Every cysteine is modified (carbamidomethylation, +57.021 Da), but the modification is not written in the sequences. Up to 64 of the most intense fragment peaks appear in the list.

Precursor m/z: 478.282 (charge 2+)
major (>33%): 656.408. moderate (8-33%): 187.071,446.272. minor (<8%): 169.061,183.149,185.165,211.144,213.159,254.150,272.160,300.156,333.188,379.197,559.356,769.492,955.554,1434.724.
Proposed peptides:
1) Q(+0.98)GIPLITGR | near certain, 98%
Formula: C42H74N12O13 | Calculated mass: 954.5498 Da | Share of listed intensity explained: 94% | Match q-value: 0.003 | From protein: Cytochrome b559 subunit alpha (psbE, Q3C1L3) | Residues: 61-69 | Residues the ladder does not order: Q1-G2, T7-R9
Ion assignments:
  656.408 y6
  446.272 y4
  187.071 b2
  333.188 y3
  559.356 y5
  211.144 int IP
  183.149 int IP-CO
  300.156 b3
  169.061 b2-H2O
  272.160 a3
  955.554 p
  379.197 b4-H2O
  769.492 y7

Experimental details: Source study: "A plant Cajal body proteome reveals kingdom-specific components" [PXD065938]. The sample comes from Nicotiana benthamiana. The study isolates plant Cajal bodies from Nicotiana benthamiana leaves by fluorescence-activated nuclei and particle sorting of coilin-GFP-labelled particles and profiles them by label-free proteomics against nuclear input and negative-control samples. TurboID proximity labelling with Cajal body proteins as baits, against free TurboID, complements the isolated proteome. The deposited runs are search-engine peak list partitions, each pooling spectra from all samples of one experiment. Sample details: material: leaf nuclear fractions and isolated Cajal bodies; extract: fluorescence-activated sorted nuclei and particles, crosslink reversed; method: label-free, Orbitrap Exploris 480, top20 HCD; pooled peak list. Digestion was done with trypsin. Fragment peaks have been charge-reduced to 1+ wherever their charge could be determined.